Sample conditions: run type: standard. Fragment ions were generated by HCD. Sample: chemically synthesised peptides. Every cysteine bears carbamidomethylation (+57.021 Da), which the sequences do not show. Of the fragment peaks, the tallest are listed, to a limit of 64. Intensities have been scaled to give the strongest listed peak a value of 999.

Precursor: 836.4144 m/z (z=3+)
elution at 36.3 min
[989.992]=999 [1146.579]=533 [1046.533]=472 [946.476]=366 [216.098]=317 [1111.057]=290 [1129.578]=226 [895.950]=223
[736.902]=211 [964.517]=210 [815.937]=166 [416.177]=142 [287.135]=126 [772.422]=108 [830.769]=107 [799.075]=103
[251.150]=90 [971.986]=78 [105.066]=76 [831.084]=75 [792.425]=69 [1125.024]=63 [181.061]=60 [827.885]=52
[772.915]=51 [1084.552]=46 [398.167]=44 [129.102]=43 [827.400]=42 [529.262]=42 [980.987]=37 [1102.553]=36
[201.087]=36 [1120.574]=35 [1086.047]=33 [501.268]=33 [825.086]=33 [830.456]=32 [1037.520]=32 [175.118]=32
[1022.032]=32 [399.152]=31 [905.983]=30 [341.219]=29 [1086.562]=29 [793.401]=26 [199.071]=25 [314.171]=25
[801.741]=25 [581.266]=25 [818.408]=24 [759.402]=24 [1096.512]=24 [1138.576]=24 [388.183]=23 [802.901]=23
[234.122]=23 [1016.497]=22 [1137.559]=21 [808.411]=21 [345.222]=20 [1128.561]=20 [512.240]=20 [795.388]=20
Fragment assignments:
175.118  y1 +R
345.222  y3 +AV
736.902  y12^2
772.422  y13^2 +A
815.937  y14^2 +S
895.950  y15^2 +C
946.476  y16^2 +T
989.992  y17^2 +S
1046.533  y18^2 +L
1111.057  y19^2 +E
1146.579  y20^2 +A
216.098  b2 +SQ
287.135  b3 +A
416.177  b4 +E
529.262  b5 +L
980.987  y17-H2O^2
1037.520  y18-H2O^2
1137.559  y20-H2O^2
199.071  b2-NH3
398.167  b4-H2O
399.152  b4-NH3
512.240  b5-NH3
388.183  a4
501.268  a5
201.087  int(AE)
314.171  int(AEL)
First choice: SQAELSTCSAPQTQRIFQEAVR
Match probability: 99%
Could also be: nothing close
Molecular formula: C104H171N33O37S | Monoisotopic mass: 2506.2234 Da | Precursor error: -0.8 ppm | Intensity explained: 69% | Observed mass: 2506.221 Da | Order taken from the database: S1-Q2, P11-E19, A20-V21